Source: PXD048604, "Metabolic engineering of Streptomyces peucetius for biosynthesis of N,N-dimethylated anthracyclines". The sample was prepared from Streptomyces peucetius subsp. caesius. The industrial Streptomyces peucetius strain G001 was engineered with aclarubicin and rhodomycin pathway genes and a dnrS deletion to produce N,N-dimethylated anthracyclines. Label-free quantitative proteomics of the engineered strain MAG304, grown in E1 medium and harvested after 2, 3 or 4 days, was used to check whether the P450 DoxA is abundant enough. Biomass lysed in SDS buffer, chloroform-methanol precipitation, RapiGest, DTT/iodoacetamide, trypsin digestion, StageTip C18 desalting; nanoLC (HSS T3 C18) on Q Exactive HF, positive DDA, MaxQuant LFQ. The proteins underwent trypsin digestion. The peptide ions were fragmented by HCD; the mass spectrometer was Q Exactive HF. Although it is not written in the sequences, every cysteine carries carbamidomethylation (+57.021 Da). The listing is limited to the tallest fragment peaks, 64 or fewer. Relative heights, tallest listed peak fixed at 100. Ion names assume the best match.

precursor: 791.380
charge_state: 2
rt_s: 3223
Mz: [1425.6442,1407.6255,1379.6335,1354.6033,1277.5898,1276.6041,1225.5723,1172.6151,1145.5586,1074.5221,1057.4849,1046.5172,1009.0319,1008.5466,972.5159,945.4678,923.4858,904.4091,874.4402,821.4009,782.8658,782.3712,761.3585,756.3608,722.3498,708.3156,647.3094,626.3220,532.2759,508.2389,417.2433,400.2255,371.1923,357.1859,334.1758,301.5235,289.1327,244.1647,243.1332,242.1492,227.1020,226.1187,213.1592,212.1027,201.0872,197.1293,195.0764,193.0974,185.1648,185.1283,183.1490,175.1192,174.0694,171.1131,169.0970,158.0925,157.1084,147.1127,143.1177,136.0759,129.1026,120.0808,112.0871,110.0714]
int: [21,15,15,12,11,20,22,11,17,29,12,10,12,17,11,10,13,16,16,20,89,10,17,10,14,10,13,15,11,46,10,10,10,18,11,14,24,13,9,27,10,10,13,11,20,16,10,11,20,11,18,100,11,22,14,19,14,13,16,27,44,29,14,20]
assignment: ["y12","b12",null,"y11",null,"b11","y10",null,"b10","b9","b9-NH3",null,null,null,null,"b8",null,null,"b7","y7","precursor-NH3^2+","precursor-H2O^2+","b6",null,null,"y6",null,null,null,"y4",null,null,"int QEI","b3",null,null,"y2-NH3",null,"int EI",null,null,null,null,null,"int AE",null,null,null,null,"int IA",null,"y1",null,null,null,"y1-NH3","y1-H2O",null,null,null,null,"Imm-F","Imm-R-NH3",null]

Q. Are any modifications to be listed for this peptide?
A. Modifications to report: none.

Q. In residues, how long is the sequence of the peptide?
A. 13 amino acid residues.

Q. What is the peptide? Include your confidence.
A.
1) RAEFQEIAEAMMR (confidence 0.99)